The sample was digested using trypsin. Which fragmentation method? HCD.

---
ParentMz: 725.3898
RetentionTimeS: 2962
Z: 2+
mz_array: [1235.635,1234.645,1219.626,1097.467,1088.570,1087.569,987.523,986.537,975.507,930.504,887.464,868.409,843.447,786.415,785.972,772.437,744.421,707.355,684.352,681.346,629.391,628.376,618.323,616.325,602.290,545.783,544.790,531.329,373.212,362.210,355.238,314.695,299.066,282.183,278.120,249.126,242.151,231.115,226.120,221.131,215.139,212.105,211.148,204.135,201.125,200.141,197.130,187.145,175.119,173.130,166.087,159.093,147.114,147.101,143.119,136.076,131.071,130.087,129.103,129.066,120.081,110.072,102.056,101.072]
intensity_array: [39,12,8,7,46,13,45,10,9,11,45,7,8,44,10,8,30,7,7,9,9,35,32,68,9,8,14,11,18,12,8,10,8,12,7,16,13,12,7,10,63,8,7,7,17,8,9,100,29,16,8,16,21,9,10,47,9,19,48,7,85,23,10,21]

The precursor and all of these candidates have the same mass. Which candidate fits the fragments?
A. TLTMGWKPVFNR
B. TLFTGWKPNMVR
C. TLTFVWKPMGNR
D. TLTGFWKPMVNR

TLFTGWKPNMVR, choice B. How many b and y ions match? 4 for A, 11 for B, 5 for C and 8 for D.

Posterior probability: 0.99
Peaks accounted for:
175.12,y1
616.33,y5
744.42,y6
930.50,y7
987.52,y8
1088.57,y9
544.79,y9++
1235.64,y10
618.32,y10++
215.14,b2
362.21,b3
197.13,b2-H2O
187.15,a2
212.11,internal PN
221.13,internal FT-CO
231.12,internal MV
249.13,internal FT
120.08,immonium F
159.09,immonium W